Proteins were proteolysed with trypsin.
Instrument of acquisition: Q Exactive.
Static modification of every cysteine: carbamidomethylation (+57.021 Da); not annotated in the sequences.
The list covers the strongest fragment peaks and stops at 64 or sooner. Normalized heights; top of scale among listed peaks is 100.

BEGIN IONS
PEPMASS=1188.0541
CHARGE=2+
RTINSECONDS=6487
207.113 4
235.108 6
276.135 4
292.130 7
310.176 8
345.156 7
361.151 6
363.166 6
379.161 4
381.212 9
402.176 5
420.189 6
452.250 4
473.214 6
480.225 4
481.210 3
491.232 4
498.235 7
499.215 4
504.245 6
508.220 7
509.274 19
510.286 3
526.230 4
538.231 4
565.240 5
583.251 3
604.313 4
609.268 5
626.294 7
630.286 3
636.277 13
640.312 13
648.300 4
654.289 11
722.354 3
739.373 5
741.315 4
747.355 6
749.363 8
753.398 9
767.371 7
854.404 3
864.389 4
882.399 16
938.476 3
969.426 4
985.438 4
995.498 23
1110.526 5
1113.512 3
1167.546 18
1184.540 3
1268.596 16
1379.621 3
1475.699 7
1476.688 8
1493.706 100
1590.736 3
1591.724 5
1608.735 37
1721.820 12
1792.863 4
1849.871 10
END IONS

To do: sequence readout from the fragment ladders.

The precursor appears at m/z 1188.0541 with charge 2+; its neutral mass is 2374.094 Da.

y ladder, starting at 19.018 for water plus a proton, read from the C-terminus:
y2 310.176: +291.158 = a gap, perhaps K + Y
y3 381.212: +71.036 = A
y4 452.250: +71.038 = A
y5 509.274: +57.024 = G
y6 640.312: +131.038 = M
y7 753.398: +113.086 = L/I
y9 938.476: +185.078 = a gap, perhaps A + N, or G + Q
y10 995.498: +57.022 = G
y11 1110.526: +115.028 = D
y12 1167.546: +57.020 = G
y13 1268.596: +101.050 = T
y15 1493.706: +225.110 = a gap, perhaps P + Q
y16 1608.735: +115.029 = D
y17 1721.820: +113.085 = L/I
y18 1792.863: +71.043 = A
y19 1849.871: +57.008 = G
From the last y ion to the whole peptide (MH+): 525.23 = a gap (residues unknown)

The b series goes from the N-terminus, and its starting value is a proton (1.007):
b2 235.108: +234.101 = a gap, perhaps A + Y, or F + S, or H + P
b3 292.130: +57.022 = G
b4 379.161: +87.031 = S
b5 526.230: +147.069 = F
b6 583.251: +57.021 = G
b7 654.289: +71.038 = A
b8 767.371: +113.082 = L/I
b9 882.399: +115.028 = D

Reading, N- to C-terminus: (234.101 Da)GSFGALD(225.110 Da)TGDG(185.078 Da)LMGAA(291.158 Da) (unresolved stretches are given as masses). Mass does not tell L from I, so L stands for either.

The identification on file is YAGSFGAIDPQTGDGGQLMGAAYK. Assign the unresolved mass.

234.101 Da is YA, whose residues add up to 234.100.
225.110 Da is PQ, whose residues add up to 225.111.
185.078 Da is GQ, whose residues add up to 185.080.
291.158 Da is YK, whose residues add up to 291.158.
Its calculated mass is 2374.090 Da, and the precursor gives 2374.094.

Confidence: confident, 99%
Assigned peaks: y15 = 1493.706, y16 = 1608.735, y10 = 995.498, y5 = 509.274, y12 = 1167.546, y13 = 1268.596, b9 = 882.399, b7-H2O = 636.277, y6 = 640.312, y17 = 1721.820, b7 = 654.289, y19 = 1849.871, y3 = 381.212, y7 = 753.398, y2 = 310.176, y15-NH3 = 1476.688, b8-H2O = 749.363, b8 = 767.371, a5 = 498.235, y15-H2O = 1475.699, b3 = 292.130, b5-H2O = 508.220, a7 = 626.294, y15^2+ = 747.355, b2 = 235.108, internal AGSF = 363.166, b4-H2O = 361.151, b6-H2O = 565.240, a8 = 739.373, y11 = 1110.526, y18 = 1792.863, b4 = 379.161, b9-H2O = 864.389, a2 = 207.113, y4 = 452.250, internal FGA = 276.135, b5 = 526.230, internal PQTGD = 499.215, a9 = 854.404, y9 = 938.476, y14-NH3 = 1379.621, y16-H2O = 1590.736, b6 = 583.251